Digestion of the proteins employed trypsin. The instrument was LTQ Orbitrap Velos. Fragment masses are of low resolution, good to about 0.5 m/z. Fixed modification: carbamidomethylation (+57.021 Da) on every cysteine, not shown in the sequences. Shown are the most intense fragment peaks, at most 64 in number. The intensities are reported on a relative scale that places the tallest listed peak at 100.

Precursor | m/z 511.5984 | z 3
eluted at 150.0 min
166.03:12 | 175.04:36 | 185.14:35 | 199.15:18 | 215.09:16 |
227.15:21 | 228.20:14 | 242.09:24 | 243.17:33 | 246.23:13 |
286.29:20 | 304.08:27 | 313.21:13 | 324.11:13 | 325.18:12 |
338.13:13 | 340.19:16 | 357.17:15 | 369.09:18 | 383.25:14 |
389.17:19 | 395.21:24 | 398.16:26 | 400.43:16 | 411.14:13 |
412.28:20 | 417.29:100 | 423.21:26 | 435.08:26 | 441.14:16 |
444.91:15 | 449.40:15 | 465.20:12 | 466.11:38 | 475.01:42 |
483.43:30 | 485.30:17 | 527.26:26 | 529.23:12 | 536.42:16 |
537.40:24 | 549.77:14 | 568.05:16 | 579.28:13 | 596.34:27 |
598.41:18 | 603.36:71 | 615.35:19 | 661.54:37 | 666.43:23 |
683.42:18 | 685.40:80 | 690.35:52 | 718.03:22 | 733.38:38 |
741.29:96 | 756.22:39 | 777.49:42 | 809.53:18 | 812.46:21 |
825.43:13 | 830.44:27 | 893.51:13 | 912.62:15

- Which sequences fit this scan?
  IQDAVSAASSWLER
Conf.: 0.99

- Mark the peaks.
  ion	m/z
y_1	175.04
b_2	242.09
y_2	304.08
b_3-NH3	340.19
b_3	357.17
b_4-NH3	411.14
y_3	417.29
b_10^2	466.11
b_5	527.26
b_6-H2O	596.34
y_4	603.36
b_12^2	615.35
b_7	685.40
y_5	690.35
b_8	756.22
y_6	777.49

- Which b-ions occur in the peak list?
  b2, b3, b5, b7, b8, b10 and b12.